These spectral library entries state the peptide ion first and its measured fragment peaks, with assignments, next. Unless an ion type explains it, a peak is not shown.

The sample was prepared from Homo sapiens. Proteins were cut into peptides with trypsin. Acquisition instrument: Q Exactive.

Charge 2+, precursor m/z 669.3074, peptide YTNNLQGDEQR
1. 158.09 [6] [y1-NH3]
2. 175.12 [19] [y1]
3. 216.10 [6] [internal TN]
4. 229.09 [8] [internal NN]
5. 237.12 [35] [a2]
6. 242.15 [5] [internal LQ]
7. 265.12 [11] [b2]
8. 303.17 [38] [y2]
9. 432.22 [36] [y3]
10. 476.17 [6] [b4-NH3]
11. 547.24 [6] [y4]
12. 589.27 [6] [b5-NH3]
13. 604.27 [100] [y5]
14. 606.29 [7] [b5]
15. 714.31 [7] [y6-H2O]
16. 715.31 [38] [y6-NH3]
17. 732.33 [87] [y6]
18. 845.41 [52] [y7]
19. 959.46 [35] [y8]
20. 1056.47 [20] [y9-NH3]
21. 1073.50 [43] [y9]
22. 1174.53 [8] [y10]
Confidence in the match: 0.99